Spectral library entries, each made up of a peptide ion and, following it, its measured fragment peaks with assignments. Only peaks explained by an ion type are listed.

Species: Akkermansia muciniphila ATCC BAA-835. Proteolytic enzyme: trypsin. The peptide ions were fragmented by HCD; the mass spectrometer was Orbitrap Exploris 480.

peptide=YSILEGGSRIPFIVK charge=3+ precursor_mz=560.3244
120.081 <6> imm F
129.102 <25> y1-H2O
130.086 <9> y1-NH3
136.076 <100> imm Y
147.113 <21> y1
173.128 <9> int(SI-CO)
199.180 <7> int(IL-CO)
201.124 <6> int(SI)
223.108 <29> a2
227.176 <4> int(IL)
233.092 <4> b2-H2O
246.181 <19> y2
251.102 <19> b2
346.176 <8> b3-H2O
537.327 <14> y10^2
601.848 <23> y11^2
603.386 <6> y5
658.390 <53> y12^2
714.932 <31> y13^2
758.449 <39> y14^2
1073.646 <10> y10
1202.690 <9> y11
Conf.: very high